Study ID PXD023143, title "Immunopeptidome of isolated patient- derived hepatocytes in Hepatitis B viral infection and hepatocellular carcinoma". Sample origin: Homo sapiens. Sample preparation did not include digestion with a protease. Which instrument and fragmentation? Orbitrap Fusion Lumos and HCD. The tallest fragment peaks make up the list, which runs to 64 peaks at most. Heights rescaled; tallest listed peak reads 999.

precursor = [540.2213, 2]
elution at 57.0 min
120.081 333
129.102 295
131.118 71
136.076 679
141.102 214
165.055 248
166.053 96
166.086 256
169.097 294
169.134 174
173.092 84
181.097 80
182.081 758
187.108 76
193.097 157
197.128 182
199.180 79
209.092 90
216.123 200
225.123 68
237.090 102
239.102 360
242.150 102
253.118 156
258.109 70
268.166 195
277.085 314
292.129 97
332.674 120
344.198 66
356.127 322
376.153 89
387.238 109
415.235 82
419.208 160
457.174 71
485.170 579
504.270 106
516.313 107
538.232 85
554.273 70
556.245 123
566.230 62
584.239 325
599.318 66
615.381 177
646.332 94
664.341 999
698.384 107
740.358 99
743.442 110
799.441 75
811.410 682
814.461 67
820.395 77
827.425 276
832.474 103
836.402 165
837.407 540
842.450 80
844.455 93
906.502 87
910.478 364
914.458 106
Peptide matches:
1. [-17.0265]-QPM[+15.9949]EVQEGY (0.99)
Modified residues: cyclisation to pyroglutamate on the N-terminus and oxidation on M3 | Elemental formula: C46H66N10O18S | Precursor mass error: +0.3 ppm | Explained intensity: 29% | Cleavages seen: 6 of 8 | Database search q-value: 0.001 | Protein's organism: Homo sapiens
Explained peaks:
120.081 333 (?)
129.102 295 (?)
131.118 71 (?)
136.076 679 (imm Y)
141.102 214 (?)
165.055 248 (?)
166.053 96 (?)
166.086 256 (?)
169.097 294 (?)
169.134 174 (?)
173.092 84 (?)
181.097 80 (a2)
182.081 758 (y1)
187.108 76 (?)
193.097 157 (?)
197.128 182 (?)
199.180 79 (?)
209.092 90 (b2)
216.123 200 (?)
225.123 68 (?)
237.090 102 (?)
239.102 360 (y2)
242.150 102 (?)
253.118 156 (?)
258.109 70 (?)
268.166 195 (?)
277.085 314 (?)
292.129 97 (b3-CH4SO)
332.674 120 (?)
344.198 66 (?)
356.127 322 (b3)
376.153 89 (int M[+15.9949]EV)
387.238 109 (?)
415.235 82 (?)
419.208 160 (?)
457.174 71 (a4)
485.170 579 (b4)
504.270 106 (?)
516.313 107 (?)
538.232 85 (?)
554.273 70 (?)
556.245 123 (a5)
566.230 62 (b5-H2O)
584.239 325 (b5)
599.318 66 (?)
615.381 177 (?)
646.332 94 (?)
664.341 999 (?)
698.384 107 (?)
740.358 99 (?)
743.442 110 (?)
799.441 75 (?)
811.410 682 (?)
814.461 67 (?)
820.395 77 (?)
827.425 276 (?)
832.474 103 (?)
836.402 165 (?)
837.407 540 (?)
842.450 80 (?)
844.455 93 (?)
906.502 87 (?)
910.478 364 (?)
914.458 106 (?)
Probable second peptide in the scan: ALREEVESF, charge 2, m/z 540.27; its peaks: y1 166.086, y2 253.118, b5 599.318, b6 698.384, b7 827.425, b8 914.458